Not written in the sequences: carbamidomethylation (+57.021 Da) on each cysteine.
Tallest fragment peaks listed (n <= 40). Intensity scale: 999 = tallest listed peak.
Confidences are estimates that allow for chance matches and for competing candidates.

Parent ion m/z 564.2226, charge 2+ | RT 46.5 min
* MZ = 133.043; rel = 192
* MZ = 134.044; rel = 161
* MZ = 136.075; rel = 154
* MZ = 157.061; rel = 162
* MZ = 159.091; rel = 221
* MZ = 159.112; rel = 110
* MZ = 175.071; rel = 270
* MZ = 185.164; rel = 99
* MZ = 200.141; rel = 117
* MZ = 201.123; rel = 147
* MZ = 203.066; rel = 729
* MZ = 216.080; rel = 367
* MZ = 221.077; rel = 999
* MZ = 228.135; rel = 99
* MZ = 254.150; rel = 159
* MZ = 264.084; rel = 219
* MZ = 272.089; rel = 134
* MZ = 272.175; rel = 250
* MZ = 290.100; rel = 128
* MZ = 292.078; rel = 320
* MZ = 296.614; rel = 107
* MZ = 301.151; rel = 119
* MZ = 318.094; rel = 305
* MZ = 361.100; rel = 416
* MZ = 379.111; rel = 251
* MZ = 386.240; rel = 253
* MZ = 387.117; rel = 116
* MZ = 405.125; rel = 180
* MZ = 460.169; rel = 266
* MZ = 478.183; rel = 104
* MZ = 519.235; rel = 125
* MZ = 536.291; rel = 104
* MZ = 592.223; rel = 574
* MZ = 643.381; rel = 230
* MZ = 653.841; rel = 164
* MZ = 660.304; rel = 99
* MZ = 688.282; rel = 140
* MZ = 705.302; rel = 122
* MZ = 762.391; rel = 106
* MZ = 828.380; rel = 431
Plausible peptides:
1. CMSVNLSDSD [99%]
Error: +3.2 ppm
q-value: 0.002
From protein: Gremlin-2 (Grem2, O88273)
Organism: Mus musculus
Residues whose order the peaks leave open: C1-M2, S7-D8
Peak annotations:
* MZ = 133.043; rel = 192; label = a_1
* MZ = 134.044; rel = 161; label = y_1
* MZ = 136.075; rel = 154; label = unknown
* MZ = 157.061; rel = 162; label = unknown
* MZ = 159.091; rel = 221; label = unknown
* MZ = 159.112; rel = 110; label = unknown
* MZ = 175.071; rel = 270; label = unknown
* MZ = 185.164; rel = 99; label = unknown
* MZ = 200.141; rel = 117; label = internal-NL-CO
* MZ = 201.123; rel = 147; label = internal-LS
* MZ = 203.066; rel = 729; label = y_2-H2O
* MZ = 216.080; rel = 367; label = unknown
* MZ = 221.077; rel = 999; label = y_2
* MZ = 228.135; rel = 99; label = internal-NL
* MZ = 254.150; rel = 159; label = unknown
* MZ = 264.084; rel = 219; label = a_2
* MZ = 272.089; rel = 134; label = internal-SDS-H2O
* MZ = 272.175; rel = 250; label = unknown
* MZ = 290.100; rel = 128; label = internal-SDS
* MZ = 292.078; rel = 320; label = b_2
* MZ = 296.614; rel = 107; label = unknown
* MZ = 301.151; rel = 119; label = internal-SVN
* MZ = 318.094; rel = 305; label = y_3-H2O
* MZ = 361.100; rel = 416; label = b_3-H2O
* MZ = 379.111; rel = 251; label = b_3
* MZ = 386.240; rel = 253; label = unknown
* MZ = 387.117; rel = 116; label = unknown
* MZ = 405.125; rel = 180; label = y_4-H2O
* MZ = 460.169; rel = 266; label = b_4-H2O
* MZ = 478.183; rel = 104; label = b_4
* MZ = 519.235; rel = 125; label = unknown
* MZ = 536.291; rel = 104; label = unknown
* MZ = 592.223; rel = 574; label = b_5
* MZ = 643.381; rel = 230; label = unknown
* MZ = 653.841; rel = 164; label = unknown
* MZ = 660.304; rel = 99; label = unknown
* MZ = 688.282; rel = 140; label = b_6-NH3
* MZ = 705.302; rel = 122; label = b_6
* MZ = 762.391; rel = 106; label = unknown
* MZ = 828.380; rel = 431; label = unknown

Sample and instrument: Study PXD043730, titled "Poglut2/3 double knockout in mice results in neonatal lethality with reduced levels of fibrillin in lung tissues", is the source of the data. The sample was obtained from Mus musculus. The sample was digested using trypsin. Spectra were recorded on Q Exactive using HCD fragmentation.